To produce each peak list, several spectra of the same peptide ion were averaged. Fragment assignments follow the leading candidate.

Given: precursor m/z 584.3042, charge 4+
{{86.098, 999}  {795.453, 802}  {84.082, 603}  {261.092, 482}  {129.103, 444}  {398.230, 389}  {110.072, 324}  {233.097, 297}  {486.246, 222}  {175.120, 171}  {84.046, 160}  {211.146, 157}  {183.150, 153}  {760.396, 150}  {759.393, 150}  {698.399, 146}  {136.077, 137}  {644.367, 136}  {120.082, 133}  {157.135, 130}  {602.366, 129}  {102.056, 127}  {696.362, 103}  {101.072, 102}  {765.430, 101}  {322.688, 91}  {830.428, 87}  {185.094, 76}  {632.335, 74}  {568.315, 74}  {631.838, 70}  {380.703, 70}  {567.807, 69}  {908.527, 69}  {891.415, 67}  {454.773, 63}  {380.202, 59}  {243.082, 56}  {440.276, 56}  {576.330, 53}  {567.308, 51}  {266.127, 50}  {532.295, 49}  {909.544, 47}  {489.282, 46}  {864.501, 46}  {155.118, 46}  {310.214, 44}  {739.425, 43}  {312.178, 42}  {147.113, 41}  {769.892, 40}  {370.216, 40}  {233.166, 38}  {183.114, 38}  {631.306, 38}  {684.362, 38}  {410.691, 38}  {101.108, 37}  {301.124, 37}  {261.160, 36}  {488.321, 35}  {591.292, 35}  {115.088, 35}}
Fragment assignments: 84.046 [E-H2O immonium], 84.082 [K-NH3 immonium], 86.098 [L/I immonium], 101.072 [Q immonium], 101.108 [a1], 102.056 [E immonium], 110.072 [H immonium], 120.082 [F immonium], 129.103 [y1-H2O], 147.113 [y1], 183.114 [b2-NH3], 322.688 [y5 2+], 380.202 [y6 2+], 440.276 [y3], 532.295 [b10 2+], 567.807 [b11 2+], 568.315 [b11 2+ M+1], 631.838 [b12 2+], 632.335 [b18 3+], 644.367 [y5], 696.362 [b13 2+], 759.393 [y6], 760.396 [y13-NH3 2+], 830.428 [y7]
Likeliest peptide: KAAIDN(deam)AIHQAQELAN(deam)GFHRK (0.90)
Modifications: deamidation on N6 and deamidation on N16; Taxon: Escherichia coli; Residues the ladder does not order: K1-Q10, G17-F18, H19-R20

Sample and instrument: Sample from Escherichia coli. MS2 fragmentation method: HCD.